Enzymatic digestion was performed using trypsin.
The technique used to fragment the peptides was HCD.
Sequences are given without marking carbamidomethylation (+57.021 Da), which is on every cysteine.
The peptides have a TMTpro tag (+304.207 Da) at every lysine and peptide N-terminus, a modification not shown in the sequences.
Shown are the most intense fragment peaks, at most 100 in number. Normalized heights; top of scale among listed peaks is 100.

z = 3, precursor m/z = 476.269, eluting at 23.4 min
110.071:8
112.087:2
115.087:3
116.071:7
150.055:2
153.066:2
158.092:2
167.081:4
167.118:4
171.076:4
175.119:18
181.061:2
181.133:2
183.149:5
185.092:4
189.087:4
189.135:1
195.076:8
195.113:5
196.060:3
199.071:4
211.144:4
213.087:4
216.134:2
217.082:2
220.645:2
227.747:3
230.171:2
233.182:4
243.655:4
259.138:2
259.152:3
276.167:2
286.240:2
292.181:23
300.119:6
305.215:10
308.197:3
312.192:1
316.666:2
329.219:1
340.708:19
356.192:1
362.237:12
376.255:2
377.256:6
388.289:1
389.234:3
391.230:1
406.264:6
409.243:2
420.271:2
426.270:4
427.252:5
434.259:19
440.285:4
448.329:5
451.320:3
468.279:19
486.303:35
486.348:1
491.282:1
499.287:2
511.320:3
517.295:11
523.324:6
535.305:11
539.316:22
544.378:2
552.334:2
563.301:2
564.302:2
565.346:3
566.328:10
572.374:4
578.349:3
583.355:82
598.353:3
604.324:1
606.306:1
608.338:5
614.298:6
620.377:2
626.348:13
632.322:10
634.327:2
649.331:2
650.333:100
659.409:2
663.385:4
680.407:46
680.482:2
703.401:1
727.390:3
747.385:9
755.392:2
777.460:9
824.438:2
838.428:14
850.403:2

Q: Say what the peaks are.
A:
| m/z | ion |
|---|---|
| 175.119 | y(1) +R |
| 276.167 | y(2) +T |
| 486.303 | y(4) +PL |
| 243.655 | y(4)++ |
| 583.355 | y(5) +P |
| 292.181 | y(5)++ |
| 680.407 | y(6) +P |
| 340.708 | y(6)++ |
| 777.460 | y(7) +P |
| 389.234 | y(7)++ |
| 434.259 | b(1) +E |
| 535.305 | b(2) +T |
| 650.333 | b(3) +D |
| 747.385 | b(4) +P |
| 158.092 | y(1)-NH3 |
| 259.138 | y(2)-NH3 |
| 565.346 | y(5)-H2O |
| 566.328 | y(5)-NH3 |
| 663.385 | y(6)-NH3 |
| 517.295 | b(2)-H2O |
| 632.322 | b(3)-H2O |
| 406.264 | a(1) |
| 167.118 | internal PP-CO |
| 183.149 | internal PL-CO |
| 185.092 | internal DP-CO |
| 189.087 | internal TD-CO |
| 195.113 | internal PP |
| 199.071 | internal TD-H2O |
| 211.144 | internal PL |
| 213.087 | internal DP |
| 217.082 | internal TD |
| 308.197 | internal PPL |
| 312.192 | internal PLT |
| 409.243 | internal PPLT |
| 112.087 | immonium R-NH3 |
| 305.215 | cleaved tag |

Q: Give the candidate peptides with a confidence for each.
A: ETDPPPPLTR
Estimated confidence: near certain, 99%
Other contenders: none in contention

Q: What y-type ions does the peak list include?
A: y1, y2, y4, y5, y6 and y7.

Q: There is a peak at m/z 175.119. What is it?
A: At m/z 175.119: y(1), corresponding to the last residue (R), charge 1+.

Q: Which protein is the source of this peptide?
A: Protein ITPRID2 (ITPRID2, P28290), residues 279 to 288.